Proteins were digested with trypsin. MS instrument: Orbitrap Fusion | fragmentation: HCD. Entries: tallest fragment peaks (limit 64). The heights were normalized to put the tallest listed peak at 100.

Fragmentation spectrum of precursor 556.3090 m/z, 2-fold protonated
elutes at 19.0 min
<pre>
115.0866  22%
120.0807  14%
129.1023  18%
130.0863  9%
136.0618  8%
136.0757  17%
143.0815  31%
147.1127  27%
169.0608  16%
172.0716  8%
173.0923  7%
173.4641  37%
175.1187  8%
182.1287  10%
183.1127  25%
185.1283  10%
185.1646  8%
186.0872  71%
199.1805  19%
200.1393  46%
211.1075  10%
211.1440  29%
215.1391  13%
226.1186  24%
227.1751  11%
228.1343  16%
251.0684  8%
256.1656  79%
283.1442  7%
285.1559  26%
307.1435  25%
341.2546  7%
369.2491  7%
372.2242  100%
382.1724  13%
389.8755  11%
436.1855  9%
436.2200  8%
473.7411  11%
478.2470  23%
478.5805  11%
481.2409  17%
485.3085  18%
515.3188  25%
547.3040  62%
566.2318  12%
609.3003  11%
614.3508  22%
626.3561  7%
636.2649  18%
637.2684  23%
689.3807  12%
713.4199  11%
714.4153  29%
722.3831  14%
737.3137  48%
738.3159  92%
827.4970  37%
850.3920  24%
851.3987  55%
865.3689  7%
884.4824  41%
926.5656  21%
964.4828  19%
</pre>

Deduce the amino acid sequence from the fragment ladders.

From precursor m/z 556.3090 and charge 2+, the neutral mass comes to 1110.603 Da.

y series from the C-terminal end, starting value H2O + H+ (19.018):
y1 147.1127: +128.0949 = K
y3 372.2242: +225.1115 = tentatively P + Q, order unknown
y4 485.3085: +113.0843 = L/I
y5 614.3508: +129.0423 = E
y6 713.4199: +99.0691 = V
y8 884.4824: +171.0625 = tentatively G + N, order unknown
Subtracting the last y ion from MH+: 227.13 = tentatively A + R, or L/I + N, or Q + V, order unknown

b series, read from the N-terminus, starting from a proton (1.007):
b2 228.1343: +227.1270 = tentatively A + R, or L/I + N, or Q + V, order unknown
b3 285.1559: +57.0216 = G

b 285.1559 plus y 713.4199 differs from the neutral mass plus two protons by 114.04 = N

Sequence with mass gaps: [227.1270]GNVEL[225.1115]K. I and L are not distinguished.

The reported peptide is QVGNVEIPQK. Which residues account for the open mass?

The gap of 227.1270 is QV, calculated 227.127.
The gap of 225.1115 is PQ, calculated 225.111.
Its calculated mass is 1110.603 Da, and the precursor gives 1110.603.

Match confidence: very high
Peaks accounted for: 129.1023 (y1-18), 130.0863 (y1-17), 147.1127 (y1), 200.1393 (a2), 211.1075 (b2-17), 228.1343 (b2), 285.1559 (b3), 372.2242 (y3), 382.1724 (b4-17), 481.2409 (b5-17), 485.3085 (y4), 547.3040 (precursor-18^2), 609.3003 (b6-18), 614.3508 (y5), 713.4199 (y6), 722.3831 (b7-18), 884.4824 (y8)